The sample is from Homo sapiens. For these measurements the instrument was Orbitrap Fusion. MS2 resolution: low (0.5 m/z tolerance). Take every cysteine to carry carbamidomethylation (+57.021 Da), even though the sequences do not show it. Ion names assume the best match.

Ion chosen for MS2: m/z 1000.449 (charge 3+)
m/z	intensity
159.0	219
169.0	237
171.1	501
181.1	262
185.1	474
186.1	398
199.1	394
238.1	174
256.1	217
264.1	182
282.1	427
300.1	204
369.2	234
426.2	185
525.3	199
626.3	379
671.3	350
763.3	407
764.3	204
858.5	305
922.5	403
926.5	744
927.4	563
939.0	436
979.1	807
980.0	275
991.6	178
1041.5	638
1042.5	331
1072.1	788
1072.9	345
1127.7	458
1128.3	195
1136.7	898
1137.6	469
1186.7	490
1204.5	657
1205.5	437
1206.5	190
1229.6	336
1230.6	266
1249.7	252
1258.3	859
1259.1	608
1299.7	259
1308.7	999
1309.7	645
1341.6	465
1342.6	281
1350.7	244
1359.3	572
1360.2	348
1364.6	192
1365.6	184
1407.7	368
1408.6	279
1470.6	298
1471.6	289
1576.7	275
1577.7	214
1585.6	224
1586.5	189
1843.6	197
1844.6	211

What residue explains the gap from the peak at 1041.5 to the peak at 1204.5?
The distance between the peaks is 163.0, which fits the residue mass of tyrosine (Y), 163.1.

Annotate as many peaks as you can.
m/z 185.1: y1+
m/z 256.1: y2+
m/z 369.2: y3+
m/z 626.3: y5+
m/z 763.3: y6+
m/z 926.5: y7+
m/z 1041.5: y8+
m/z 1204.5: y9+
m/z 1341.6: y10+
m/z 671.3: y10++
m/z 1470.6: y11+
m/z 1585.6: y12+
m/z 922.5: y14++
m/z 979.1: y15++
m/z 1072.1: y16++
m/z 1136.7: y17++
m/z 1229.6: y19++
m/z 1258.3: y20++
m/z 1308.7: y21++
m/z 1359.3: y22++
m/z 1407.7: y23++
m/z 238.1: y2-H2O+
m/z 1299.7: y21-H2O++
m/z 169.0: b2-NH3+
m/z 525.3: b6-NH3+
m/z 939.0: y23+++ or b24+++
m/z 159.0: imm W
m/z 764.3: y6+ isotope
m/z 927.4: y7+ isotope
m/z 1042.5: y8+ isotope
m/z 1205.5: y9+ isotope
m/z 1342.6: y10+ isotope
m/z 1471.6: y11+ isotope
m/z 1586.5: y12+ isotope

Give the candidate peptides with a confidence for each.
ANPTTGSVEWLEEDEHYDYHQEIAR[+10.0083]
Confidence: 99%

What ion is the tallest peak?
The ion y21++ accounts for m/z 1308.7: the last 21 residues (TGSVEWLEEDEHYDYHQEIAR), charge 2+.

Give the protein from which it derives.
Protein arginine N-methyltransferase 7 (PRMT7, Q9NVM4), residues 8 to 32.